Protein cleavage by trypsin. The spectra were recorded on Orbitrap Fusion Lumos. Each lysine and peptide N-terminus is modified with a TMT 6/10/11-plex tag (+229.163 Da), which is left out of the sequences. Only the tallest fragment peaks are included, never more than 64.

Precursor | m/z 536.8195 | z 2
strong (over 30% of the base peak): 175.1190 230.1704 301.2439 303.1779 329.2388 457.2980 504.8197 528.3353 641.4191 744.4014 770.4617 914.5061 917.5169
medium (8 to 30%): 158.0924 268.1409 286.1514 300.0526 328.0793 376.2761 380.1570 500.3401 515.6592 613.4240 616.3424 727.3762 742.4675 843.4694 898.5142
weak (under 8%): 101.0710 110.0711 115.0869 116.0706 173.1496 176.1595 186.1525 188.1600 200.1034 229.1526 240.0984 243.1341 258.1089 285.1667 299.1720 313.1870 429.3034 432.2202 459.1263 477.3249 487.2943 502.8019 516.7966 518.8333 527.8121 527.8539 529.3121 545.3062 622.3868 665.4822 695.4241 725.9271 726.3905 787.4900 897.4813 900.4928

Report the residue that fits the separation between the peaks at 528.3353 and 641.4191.
Gap: 113.0838 | Match: leucine or isoleucine (L/I) | Residue mass: 113.0841

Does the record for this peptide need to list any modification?
No reportable modification.

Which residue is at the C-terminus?
R, that is, arginine.

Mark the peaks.
303.1779 [y2] | 528.3353 [b3] | 770.4617 [b5] | 641.4191 [b4] | 230.1704 [cleaved tag] | 175.1190 [y1] | 744.4014 [y6] | 457.2980 [b2] | 329.2388 [b1] | 301.2439 [a1] | 286.1514 [y2-NH3] | 742.4675 [a5] | 616.3424 [y5] | 500.3401 [a3] | 613.4240 [a4] | 727.3762 [y6-NH3] | 158.0924 [y1-NH3] | 898.5142 [b6] | 240.0984 [int EQ-H2O] | 545.3062 [y4] | 285.1667 [y2-H2O] | 726.3905 [y6-H2O] | 429.3034 [a2] | 432.2202 [y3] | 101.0710 [imm Q] | 243.1341 [int LE] | 200.1034 [int QA] | 527.8121 [p-H2O^2+] | 313.1870 [int QAL] | 258.1089 [int EQ]

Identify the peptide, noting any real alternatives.
VQALEQR (confident)

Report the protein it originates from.
Keratin 80 (KRT80, A0A8P0N9P4), residues 197 to 203 (not unique: other genes encoding it, 2).

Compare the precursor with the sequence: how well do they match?
Using the theoretical m/z of 536.8193, one obtains an error of +0.5 ppm.

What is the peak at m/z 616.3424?
m/z 616.3424 is y5: the last 5 residues (ALEQR), charge 1+.